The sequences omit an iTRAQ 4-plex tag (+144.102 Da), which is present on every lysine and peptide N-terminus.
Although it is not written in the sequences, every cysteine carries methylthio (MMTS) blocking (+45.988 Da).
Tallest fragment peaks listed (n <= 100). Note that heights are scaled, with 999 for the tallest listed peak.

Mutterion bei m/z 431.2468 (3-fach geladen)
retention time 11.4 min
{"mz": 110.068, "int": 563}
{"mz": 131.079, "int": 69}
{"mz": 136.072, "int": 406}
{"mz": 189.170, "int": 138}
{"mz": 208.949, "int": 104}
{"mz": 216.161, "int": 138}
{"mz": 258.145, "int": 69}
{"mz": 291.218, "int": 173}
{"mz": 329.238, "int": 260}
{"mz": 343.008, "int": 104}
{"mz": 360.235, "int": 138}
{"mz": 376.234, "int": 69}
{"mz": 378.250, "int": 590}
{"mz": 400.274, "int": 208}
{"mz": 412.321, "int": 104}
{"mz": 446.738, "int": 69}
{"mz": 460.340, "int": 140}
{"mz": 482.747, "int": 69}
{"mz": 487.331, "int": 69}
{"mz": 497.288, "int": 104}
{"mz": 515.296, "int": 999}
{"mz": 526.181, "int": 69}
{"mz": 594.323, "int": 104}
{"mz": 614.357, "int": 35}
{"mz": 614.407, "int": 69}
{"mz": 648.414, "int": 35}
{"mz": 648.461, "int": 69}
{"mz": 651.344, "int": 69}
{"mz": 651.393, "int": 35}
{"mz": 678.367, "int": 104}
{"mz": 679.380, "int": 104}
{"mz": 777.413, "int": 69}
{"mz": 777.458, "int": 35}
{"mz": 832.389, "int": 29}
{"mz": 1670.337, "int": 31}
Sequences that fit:
- ALADYVHSK, 99%
Mods: only the fixed ones
Intensity explained: 51%
Bonds covered: 7 of 8
Order not fixed by the main ion series: A1-L2
Annotated peaks:
  291.218 y1
  378.250 y2
  777.458 y5
  446.738 y6++
  329.238 b2
  400.274 b3
  515.296 b4
  678.367 b5
  777.413 b6
  360.235 y2-H2O
  497.288 b4-H2O

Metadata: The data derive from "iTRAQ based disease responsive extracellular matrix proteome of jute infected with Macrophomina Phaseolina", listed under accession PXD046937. The sample material stems from Corchorus olitorius. Sample conditions: run type: fraction series; material: seedling extracellular matrix; extract: CaCl2-extracted cell wall proteins; itraq mix: uninfected control (114), Macrophomina phaseolina infected 24 h (115), 48 h (116), 96 h (117); fraction: SCX fraction 4. Protein digestion was performed with trypsin. Instrument of acquisition: TripleTOF 6600.